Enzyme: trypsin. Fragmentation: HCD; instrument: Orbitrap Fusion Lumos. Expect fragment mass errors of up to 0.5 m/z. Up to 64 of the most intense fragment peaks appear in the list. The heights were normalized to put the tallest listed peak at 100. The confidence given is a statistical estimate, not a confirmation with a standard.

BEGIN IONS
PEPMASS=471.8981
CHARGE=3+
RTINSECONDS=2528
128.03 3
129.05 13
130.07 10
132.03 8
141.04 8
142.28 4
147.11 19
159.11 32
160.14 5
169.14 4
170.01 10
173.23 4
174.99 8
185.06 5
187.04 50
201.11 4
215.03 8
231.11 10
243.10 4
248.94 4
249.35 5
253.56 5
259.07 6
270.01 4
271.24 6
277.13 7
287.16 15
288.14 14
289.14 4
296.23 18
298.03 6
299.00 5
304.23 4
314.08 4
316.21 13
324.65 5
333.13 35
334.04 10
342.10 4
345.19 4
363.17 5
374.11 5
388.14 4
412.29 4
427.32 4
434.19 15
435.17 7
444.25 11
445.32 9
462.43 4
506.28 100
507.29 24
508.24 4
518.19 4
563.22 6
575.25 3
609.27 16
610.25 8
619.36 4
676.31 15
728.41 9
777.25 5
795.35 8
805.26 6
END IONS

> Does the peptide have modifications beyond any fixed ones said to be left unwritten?
The answer is no.

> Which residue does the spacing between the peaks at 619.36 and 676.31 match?
The peaks are 56.95 apart, matching glycine (G) with residue mass 57.02.

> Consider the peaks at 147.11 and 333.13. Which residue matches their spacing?
The gap comes to 186.02. The residue that fits is tryptophan (W), residue mass 186.08.

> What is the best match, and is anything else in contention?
{"FRSDIGEFEWK": 0.99}

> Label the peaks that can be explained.
129.05 (y1-18) | 147.11 (y1) | 159.11 (imm W) | 287.16 (b2-17) | 304.23 (b2) | 316.21 (y2-17) | 333.13 (y2) | 363.17 (a3) | 374.11 (b3-17) | 444.25 (y3-18) | 506.28 (b4) | 507.29 (b4 isotope) | 609.27 (y4) | 610.25 (y4 isotope) | 619.36 (b5) | 676.31 (b6) | 795.35 (y6)

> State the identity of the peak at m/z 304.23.
The signal at m/z 304.23 is annotated b2: the first 2 residues (FR), charge 1+.

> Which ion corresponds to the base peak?
m/z 506.28 is identified as b4, representing the first 4 residues (FRSD), charge 1+.